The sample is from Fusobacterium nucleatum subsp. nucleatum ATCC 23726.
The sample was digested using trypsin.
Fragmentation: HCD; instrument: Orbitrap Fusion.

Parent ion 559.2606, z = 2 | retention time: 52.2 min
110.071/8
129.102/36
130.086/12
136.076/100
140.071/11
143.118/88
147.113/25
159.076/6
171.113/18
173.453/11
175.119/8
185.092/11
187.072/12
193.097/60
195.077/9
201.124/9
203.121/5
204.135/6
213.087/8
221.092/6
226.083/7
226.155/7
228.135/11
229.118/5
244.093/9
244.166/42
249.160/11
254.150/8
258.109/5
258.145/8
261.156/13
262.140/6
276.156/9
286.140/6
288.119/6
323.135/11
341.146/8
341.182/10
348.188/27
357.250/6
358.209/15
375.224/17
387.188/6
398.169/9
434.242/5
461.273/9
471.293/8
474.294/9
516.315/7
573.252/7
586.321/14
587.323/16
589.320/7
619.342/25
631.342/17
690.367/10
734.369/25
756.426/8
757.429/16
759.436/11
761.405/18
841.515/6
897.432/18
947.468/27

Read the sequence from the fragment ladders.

A precursor at m/z 559.2606 with charge 2+ means a neutral mass of 1116.507 Da.

Take water plus a proton (19.018) as the start and read the y series from the C-terminus:
y1 147.113: +128.095 = K
y2 204.135: +57.022 = G
y3 261.156: +57.021 = G
y4 348.188: +87.032 = S
y5 461.273: +113.085 = L/I
y7 619.342: +158.069 = a gap that may be A + S, or G + T (this step gives no order)
y8 734.369: +115.027 = D
y9 897.432: +163.063 = Y
Beyond the last y ion, up to the whole peptide (MH+): 220.08 = a gap that may be G + Y (this step gives no order)

These singly charged ions give only part of the sequence: [gap 220.08]YD[gap 158.069]LSGGK. Each L may be isoleucine.

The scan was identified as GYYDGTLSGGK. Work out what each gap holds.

GY weighs 220.085, for the gap of 220.08.
GT weighs 158.069, for the gap of 158.069.
Calculated mass 1116.509 Da; observed 1116.507 Da.

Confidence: secure, 99%
Fragment annotation: y1+ (147.113), y2+ (204.135), y3+ (261.156), y4+ (348.188), y5+ (461.273), y7+ (619.342), y8+ (734.369), y9+ (897.432), b2+ (221.092), y1-H2O+ (129.102), y1-NH3+ (130.086), a2+ (193.097), internal LSG (258.145), internal DGTL (387.188), imm. Y (136.076)
Looks chimeric with: GIGEATDVVEK/2 at m/z 559.29, with b2+ (171.113), b3+ (228.135), y2+ (276.156), y3+ (375.224), y4+ (474.294), y5+ (589.320), y6+ (690.367), y7+ (761.405), y9+ (947.468)